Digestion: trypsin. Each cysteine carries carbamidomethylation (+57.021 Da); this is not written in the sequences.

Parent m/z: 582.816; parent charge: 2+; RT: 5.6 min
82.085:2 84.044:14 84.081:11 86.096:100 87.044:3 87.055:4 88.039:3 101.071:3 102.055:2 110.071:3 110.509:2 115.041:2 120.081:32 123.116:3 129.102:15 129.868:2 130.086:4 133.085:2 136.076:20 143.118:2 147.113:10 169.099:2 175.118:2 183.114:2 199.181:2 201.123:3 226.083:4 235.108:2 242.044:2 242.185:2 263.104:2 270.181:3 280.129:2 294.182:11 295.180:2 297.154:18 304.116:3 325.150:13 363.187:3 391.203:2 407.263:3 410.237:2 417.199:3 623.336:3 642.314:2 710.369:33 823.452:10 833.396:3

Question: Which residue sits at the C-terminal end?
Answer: Lysine, symbol K.

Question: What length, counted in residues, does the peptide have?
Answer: A total of 10 residues.

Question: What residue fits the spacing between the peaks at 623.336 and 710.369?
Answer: Observed difference: 87.033. Matching residue: serine (S). Residue mass: 87.032.

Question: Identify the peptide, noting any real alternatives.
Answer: QNVISSEIFK
Match confidence: 99%

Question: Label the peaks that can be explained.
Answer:
y1 147.113
y2 294.182
y3 407.263
y5 623.336
y6 710.369
y7 823.452
y1-H2O 129.102
y1-NH3 130.086
b2-NH3 226.083
b3-NH3 325.150
a1 101.071
internal-IS-H2O 183.114
internal-IS 201.123
internal-SSE 304.116
internal-ISSE 417.199
imm(E-H2O) 84.044
imm(K-NH3) 84.081
imm(L/I) 86.096
imm(N) 87.055
imm(E) 102.055
imm(F) 120.081